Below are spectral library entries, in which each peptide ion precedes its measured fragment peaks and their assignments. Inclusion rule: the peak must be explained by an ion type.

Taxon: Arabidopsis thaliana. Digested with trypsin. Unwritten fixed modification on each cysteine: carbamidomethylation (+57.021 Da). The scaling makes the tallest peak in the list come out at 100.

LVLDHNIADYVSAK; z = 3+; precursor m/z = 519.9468
147.112 14 y1+
185.164 100 a2+
200.139 6 y2-H2O+
213.159 26 b2+
218.149 10 y2+
252.109 7 int HN
253.091 6 int DH
305.182 25 y3+
366.176 13 int LDH
404.248 12 y4+
480.220 18 int LDHN
559.285 55 y10++
567.314 20 y5+
616.801 24 y11++
664.830 18 y12-NH3++
673.340 78 y12++
682.341 21 y6+
692.371 9 b6+
722.874 46 y13++
753.376 38 y7+
866.461 16 y8+
980.502 25 y9+
Probability correct: 99%

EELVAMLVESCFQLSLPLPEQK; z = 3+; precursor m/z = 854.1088
183.149 7 int LP-CO
185.164 5 int LV-CO
201.123 4 int LS
211.143 3 int LP
213.160 5 int LV
227.101 8 int PE
229.118 4 int VE
231.096 4 a2+
241.080 7 b2-H2O+
248.070 4 int SC
257.161 4 y2-H2O+
258.145 10 y2-NH3+
259.092 16 b2+
275.170 12 y2+
276.134 4 int FQ
299.168 4 y5-NH3++
302.154 3 int VAM
342.201 4 int ELV
354.164 8 b3-H2O+
355.161 12 int PEQ
372.176 19 b3+
386.200 4 y3-H2O+
404.211 5 y3+
415.238 4 int LVAM
453.232 9 b4-H2O+
471.245 6 b4+
483.260 5 y4-H2O+
501.266 100 y4+
524.270 15 b5-H2O+
542.282 7 b5+
565.297 5 int PLPEQ
655.317 5 b6-H2O+
673.324 12 b6+
711.402 70 y6+
786.405 9 b7+
824.484 11 y7+
885.472 11 b8+
911.518 26 y8+
1024.596 17 y9+
1299.722 5 y11+
Probability correct: 99%

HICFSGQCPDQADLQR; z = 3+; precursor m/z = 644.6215
158.092 35 y1-NH3+
175.118 40 y1+
223.152 12 a2+
255.107 10 int SGQ-H2O
273.120 20 int SGQ
314.138 10 b5-H2O++
341.146 14 int PDQ
342.648 9 b6-H2O++
411.181 8 b3+
416.260 24 y3+
471.738 21 y8++
495.701 11 b8++
531.286 12 y4+
551.744 11 y9++
558.249 20 b4+
602.327 37 y5+
627.275 21 b5-H2O+
713.357 13 y6-NH3+
730.374 50 y6+
830.359 39 b7+
845.404 24 y7+
942.462 100 y8+
990.397 29 b8+
1102.495 12 y9+
Probability correct: 99%